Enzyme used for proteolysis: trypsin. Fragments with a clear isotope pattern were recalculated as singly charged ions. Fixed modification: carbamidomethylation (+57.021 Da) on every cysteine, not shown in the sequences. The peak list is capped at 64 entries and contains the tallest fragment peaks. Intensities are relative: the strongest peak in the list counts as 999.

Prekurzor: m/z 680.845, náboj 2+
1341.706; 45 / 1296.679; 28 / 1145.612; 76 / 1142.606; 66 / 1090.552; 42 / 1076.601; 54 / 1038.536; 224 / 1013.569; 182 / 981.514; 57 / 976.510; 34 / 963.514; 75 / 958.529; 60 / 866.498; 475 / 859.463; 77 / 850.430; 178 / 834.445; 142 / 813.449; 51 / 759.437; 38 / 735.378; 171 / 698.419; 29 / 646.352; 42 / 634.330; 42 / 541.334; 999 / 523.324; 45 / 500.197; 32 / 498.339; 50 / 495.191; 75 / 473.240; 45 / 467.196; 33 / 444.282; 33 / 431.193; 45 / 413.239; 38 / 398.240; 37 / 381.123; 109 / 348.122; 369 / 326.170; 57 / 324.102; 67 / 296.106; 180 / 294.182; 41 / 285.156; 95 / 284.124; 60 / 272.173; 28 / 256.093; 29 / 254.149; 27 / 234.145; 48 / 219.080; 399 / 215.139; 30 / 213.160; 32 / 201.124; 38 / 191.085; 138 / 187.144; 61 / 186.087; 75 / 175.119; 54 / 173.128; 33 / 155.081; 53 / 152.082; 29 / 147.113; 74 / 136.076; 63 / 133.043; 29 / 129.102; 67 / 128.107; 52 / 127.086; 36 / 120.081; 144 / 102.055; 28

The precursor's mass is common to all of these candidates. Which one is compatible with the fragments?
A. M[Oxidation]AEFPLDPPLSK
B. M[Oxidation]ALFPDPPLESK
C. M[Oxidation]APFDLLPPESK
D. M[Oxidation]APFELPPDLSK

Chosen: A (M[Oxidation]AEFPLDPPLSK).

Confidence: 99%
Interpreted peaks:
m/z 147.113: y1
m/z 234.145: y2
m/z 444.282: y4
m/z 541.334: y5
m/z 866.498: y8
m/z 1013.569: y9
m/z 1142.606: y10
m/z 219.080: b2
m/z 348.122: b3
m/z 495.191: b4
m/z 129.102: y1-H2O
m/z 523.324: y5-H2O
m/z 155.081: b2-CH4SO
m/z 284.124: b3-CH4SO
m/z 431.193: b4-CH4SO
m/z 191.085: a2
m/z 467.196: a4
m/z 173.128: internal-LS-CO
m/z 201.124: internal-LS
m/z 326.170: internal-PLD
m/z 473.240: internal-FPLD
m/z 102.055: immonium E
m/z 120.081: immonium F